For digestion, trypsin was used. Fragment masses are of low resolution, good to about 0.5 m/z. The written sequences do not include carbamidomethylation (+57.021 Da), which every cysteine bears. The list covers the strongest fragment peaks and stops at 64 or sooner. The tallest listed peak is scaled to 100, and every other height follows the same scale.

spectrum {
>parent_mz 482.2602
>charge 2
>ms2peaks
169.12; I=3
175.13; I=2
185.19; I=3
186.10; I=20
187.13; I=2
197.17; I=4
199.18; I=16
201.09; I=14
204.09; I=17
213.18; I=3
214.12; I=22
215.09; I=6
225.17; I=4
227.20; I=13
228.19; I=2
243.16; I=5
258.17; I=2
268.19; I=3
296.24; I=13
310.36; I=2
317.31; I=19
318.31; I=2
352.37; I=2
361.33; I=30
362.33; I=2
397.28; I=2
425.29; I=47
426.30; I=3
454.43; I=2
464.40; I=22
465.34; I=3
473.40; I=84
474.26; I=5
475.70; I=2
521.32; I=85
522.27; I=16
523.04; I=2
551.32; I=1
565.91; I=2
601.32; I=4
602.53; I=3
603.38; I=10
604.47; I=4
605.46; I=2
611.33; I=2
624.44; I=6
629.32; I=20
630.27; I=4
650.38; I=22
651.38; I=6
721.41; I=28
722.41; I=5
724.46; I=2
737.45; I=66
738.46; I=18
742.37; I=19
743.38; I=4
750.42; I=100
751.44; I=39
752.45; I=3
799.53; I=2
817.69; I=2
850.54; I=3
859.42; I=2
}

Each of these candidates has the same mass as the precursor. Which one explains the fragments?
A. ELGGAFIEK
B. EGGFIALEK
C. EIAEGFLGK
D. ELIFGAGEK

C
Count of matched b and y ions: 5 for A, 2 for B, 9 for C and 4 for D.

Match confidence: confident
Annotated peaks: y(2)-H2O at 186.10, y(2) at 204.09, b(2)-H2O at 225.17, b(2) at 243.16, b(3)-H2O at 296.24, y(3) at 317.31, y(7)++ at 361.33, b(4)-H2O at 425.29, b(4)-H2O 13C at 426.30, y(4) at 464.40, y(4) 13C at 465.34, precursor-H2O++ at 473.40, y(5) at 521.32, y(5) 13C at 522.27, b(6)-H2O at 629.32, b(6)-H2O 13C at 630.27, y(6) at 650.38, y(6) 13C at 651.38, y(7) at 721.41, y(7) 13C at 722.41, b(7)-H2O at 742.37, b(7)-H2O 13C at 743.38